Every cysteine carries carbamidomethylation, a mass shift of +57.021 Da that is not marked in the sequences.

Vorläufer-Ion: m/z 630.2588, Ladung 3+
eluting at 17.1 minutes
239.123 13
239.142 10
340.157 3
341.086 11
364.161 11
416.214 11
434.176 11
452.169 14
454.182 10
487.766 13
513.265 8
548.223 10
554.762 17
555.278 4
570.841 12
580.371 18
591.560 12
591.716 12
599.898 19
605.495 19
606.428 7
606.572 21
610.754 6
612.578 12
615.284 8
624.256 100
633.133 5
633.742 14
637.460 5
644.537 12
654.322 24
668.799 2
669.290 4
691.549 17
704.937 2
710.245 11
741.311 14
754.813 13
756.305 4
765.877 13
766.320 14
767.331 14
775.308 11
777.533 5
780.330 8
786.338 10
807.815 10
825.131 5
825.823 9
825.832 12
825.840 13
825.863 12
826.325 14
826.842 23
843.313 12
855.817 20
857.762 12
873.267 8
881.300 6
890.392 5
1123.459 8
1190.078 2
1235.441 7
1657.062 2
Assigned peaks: 364.161 y3 +CGK; 766.320 y6 +CLE; 1235.441 y9 +PY(+79.97)E; 775.308 y12 2+ +GEK; 825.832 y13 2+ +T; 340.157 b3 +THT; 654.322 b6 +GEK; 1123.459 b9 +PY(+79.97)E; 843.313 b13 2+; 624.256 p-H2O 3+; 416.214 int. TGEK
ID: THTGEKPY(+79.97)ECLECGK, probability 55% or THTGEKPY(+79.97)ECIECGK, probability 5%
I/L variants: identical fragment masses.
Neutral mass: 1887.755 Da

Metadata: The biological source of the sample is Homo sapiens. Proteolysis: trypsin.